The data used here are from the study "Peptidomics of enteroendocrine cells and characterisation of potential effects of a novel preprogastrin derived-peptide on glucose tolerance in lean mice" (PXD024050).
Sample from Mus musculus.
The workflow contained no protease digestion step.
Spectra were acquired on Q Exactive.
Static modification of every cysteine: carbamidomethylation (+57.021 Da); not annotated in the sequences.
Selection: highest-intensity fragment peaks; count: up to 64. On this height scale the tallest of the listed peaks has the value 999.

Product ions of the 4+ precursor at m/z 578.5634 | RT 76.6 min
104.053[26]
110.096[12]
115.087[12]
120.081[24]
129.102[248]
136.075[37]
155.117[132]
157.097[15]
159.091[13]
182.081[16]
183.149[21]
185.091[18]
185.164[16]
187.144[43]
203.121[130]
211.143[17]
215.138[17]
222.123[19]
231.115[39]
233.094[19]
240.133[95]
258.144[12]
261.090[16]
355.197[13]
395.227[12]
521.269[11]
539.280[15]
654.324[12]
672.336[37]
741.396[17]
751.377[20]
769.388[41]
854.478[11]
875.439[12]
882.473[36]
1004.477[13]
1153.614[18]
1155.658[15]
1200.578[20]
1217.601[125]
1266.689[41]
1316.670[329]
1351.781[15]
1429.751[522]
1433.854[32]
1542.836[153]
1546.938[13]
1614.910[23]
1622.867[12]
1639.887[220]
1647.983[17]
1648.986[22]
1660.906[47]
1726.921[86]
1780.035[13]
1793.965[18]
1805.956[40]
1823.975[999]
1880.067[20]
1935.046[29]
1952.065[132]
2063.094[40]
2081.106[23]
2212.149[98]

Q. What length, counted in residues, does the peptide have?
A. Its length is 19 residues.

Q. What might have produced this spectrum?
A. {"VMEKPSPLLVGREFVRQYY": "99%"}

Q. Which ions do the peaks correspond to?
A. Imm-M at 104.053; Imm-F at 120.081; internal VG-CO at 129.102; Imm-Y at 136.075; internal VG at 157.097; y1 at 182.081; internal PL-CO at 183.149; internal PS at 185.091; a2 at 203.121; internal PL at 211.143; b2 at 231.115; internal ME-CO at 233.094; internal EK-H2O at 240.133; internal EK at 258.144; internal ME at 261.090; internal EKP at 355.197; internal PSPL at 395.227; b6-H2O at 654.324; b6 at 672.336; a7 at 741.396; b7-H2O at 751.377; b7 at 769.388; a8 at 854.478; y6 at 875.439; b8 at 882.473; y7 at 1004.477; y9-NH3 at 1200.578; y9 at 1217.601; y10 at 1316.670; y11 at 1429.751; y12 at 1542.836; y13-NH3 at 1622.867; y13 at 1639.887; y14 at 1726.921; y15-H2O at 1805.956; y15 at 1823.975; y16-NH3 at 1935.046; y16 at 1952.065; y17-H2O at 2063.094; y17 at 2081.106; y18 at 2212.149

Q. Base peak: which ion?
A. mz=1823.975; ion=y15; description=the last 15 residues (PSPLLVGREFVRQYY), charge 1+

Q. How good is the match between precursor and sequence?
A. m/z calculated: 578.5621. Resulting error: +2.2 ppm.